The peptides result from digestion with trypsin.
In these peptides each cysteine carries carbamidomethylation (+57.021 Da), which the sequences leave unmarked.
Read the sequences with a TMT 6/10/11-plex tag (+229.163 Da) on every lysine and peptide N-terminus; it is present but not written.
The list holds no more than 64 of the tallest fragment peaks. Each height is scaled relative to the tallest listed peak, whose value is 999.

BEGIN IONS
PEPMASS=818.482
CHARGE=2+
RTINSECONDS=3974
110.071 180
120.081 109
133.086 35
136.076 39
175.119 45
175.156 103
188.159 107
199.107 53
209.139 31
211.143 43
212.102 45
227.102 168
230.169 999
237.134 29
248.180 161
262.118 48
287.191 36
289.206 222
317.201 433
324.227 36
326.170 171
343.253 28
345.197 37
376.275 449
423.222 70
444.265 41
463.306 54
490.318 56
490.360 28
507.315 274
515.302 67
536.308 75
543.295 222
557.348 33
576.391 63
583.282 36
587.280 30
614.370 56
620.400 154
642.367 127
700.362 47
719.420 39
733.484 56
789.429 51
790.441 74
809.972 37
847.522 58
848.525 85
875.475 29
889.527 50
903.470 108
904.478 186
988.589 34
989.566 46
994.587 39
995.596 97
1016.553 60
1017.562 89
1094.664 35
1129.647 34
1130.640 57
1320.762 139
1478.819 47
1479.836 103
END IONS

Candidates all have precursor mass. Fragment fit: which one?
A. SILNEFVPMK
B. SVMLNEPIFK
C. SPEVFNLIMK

C

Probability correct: 0.99
Marked peaks: y1 376.28, y2 507.32, y3 620.40, y4 733.48, y5 847.52, y6 994.59, b1 317.20, b3 543.30, b4 642.37, b5 789.43, b6 903.47, b7 1016.55, b8 1129.65, a1 289.21, a3 515.30, a4 614.37, a6 875.48, parent-NH3++ 809.97, PEV internal 326.17, PEVFN internal 587.28, PEVFNL internal 700.36, immonium F 120.08, cleaved tag 230.17